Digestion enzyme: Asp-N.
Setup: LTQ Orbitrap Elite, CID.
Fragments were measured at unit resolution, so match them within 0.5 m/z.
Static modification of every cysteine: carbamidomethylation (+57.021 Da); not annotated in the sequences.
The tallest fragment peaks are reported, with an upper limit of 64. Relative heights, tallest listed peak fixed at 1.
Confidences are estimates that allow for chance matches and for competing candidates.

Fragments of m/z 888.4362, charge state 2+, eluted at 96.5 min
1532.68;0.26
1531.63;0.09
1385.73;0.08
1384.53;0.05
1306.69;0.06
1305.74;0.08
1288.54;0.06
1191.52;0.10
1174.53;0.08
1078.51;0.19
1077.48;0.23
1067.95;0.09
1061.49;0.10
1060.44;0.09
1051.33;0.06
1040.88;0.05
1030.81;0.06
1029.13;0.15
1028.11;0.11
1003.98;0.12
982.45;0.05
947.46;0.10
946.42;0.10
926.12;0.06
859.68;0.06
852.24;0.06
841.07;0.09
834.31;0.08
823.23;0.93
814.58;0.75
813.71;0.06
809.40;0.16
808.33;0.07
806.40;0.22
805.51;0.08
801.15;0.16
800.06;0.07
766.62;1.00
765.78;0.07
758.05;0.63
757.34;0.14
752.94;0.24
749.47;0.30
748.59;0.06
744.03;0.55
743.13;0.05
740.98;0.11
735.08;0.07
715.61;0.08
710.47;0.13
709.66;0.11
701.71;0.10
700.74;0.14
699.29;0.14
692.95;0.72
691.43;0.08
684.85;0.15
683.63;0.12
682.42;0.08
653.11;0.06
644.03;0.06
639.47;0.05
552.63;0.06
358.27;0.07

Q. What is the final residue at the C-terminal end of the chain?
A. Residue: leucine or isoleucine (L/I).

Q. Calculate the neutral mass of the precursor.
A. Neutral mass: 1774.858 Da; formula: (m/z − 1.00728) × 2.

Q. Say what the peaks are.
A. 691.43 is y6+ | 1077.48 is y9+ | 1191.52 is y10+ | 1305.74 is y11+ | 358.27 is b3+ | 699.29 is b6+ | 1384.53 is b12+ | 692.95 is b12++ | 823.23 is b14++ | 834.31 is y7-NH3+ | 1060.44 is y9-NH3+ | 1174.53 is y10-NH3+ | 1288.54 is y11-NH3+ | 682.42 is b6-NH3+ | 766.62 is y13++ or b13++ | 1531.63 is b13+ or y13+ | 1078.51 is y9+ 13C | 1306.69 is y11+ 13C

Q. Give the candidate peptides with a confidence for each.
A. DEILNNPECKNGFIL
Assignment confidence: almost certain, 99%
Close rivals: none

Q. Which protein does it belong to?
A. Adenylate kinase (adk1, P33075), residues 73 to 87.

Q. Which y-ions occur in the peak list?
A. y6, y9, y10 and y11.

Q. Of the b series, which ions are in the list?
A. b3, b6, b12 and b14.

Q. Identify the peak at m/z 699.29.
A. The signal at m/z 699.29 corresponds to b6+, namely the first 6 residues (DEILNN), charge 1+.